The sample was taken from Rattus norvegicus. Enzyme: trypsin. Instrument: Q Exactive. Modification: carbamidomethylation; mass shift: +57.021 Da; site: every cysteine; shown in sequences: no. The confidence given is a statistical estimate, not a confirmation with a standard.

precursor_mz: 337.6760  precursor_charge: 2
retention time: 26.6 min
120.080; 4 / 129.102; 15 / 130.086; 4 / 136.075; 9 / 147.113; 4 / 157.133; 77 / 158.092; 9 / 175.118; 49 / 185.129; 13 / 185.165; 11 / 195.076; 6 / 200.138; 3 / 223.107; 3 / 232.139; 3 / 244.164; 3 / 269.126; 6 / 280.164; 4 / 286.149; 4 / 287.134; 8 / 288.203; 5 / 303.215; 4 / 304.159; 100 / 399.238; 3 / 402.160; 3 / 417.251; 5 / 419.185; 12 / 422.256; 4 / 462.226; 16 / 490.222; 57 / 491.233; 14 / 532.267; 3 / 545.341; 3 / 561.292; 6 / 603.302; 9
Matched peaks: 147.113: y1+ +K, 490.222: y5+, 603.302: y6+ +I, 185.129: b2+ +AI, 129.102: y1-H2O+, 130.086: y1-NH3+, 157.133: a2+
Top candidate: AINGDGK (leaning)
Precursor neutral mass: 673.337 Da